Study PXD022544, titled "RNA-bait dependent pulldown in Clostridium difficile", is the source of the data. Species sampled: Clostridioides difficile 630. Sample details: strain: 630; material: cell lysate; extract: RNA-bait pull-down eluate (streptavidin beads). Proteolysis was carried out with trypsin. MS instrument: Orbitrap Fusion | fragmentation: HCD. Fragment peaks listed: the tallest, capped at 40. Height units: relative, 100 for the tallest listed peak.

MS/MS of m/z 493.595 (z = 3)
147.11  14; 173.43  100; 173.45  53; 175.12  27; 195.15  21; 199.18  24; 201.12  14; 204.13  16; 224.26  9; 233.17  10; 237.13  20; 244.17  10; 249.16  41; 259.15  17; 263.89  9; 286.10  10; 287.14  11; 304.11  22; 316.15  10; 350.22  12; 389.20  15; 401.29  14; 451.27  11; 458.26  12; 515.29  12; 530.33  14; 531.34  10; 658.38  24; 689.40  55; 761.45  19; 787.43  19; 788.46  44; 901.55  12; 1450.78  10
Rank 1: [Acetyl]-MLYNKEQELLR
Match confidence: 0.99
Modifications: acetylation on the N-terminus
Chemical formula: C65H107N17O20S
Theoretical neutral mass: 1477.7599 Da
Explained intensity: 21%
Cleavages seen: 8 of 10
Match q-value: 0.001
Protein match: Acyl-CoA dehydrogenase, short-chain specific (acdB, Q188I5)
Location: 1-11
Measured neutral mass: 1477.763 Da
Peak identities: 175.12 y1 | 401.29 y3 | 530.33 y4 | 658.38 y5 | 787.43 y6 | 458.26 y7(2+) | 515.29 y8(2+) | 287.14 b2 | 259.15 a2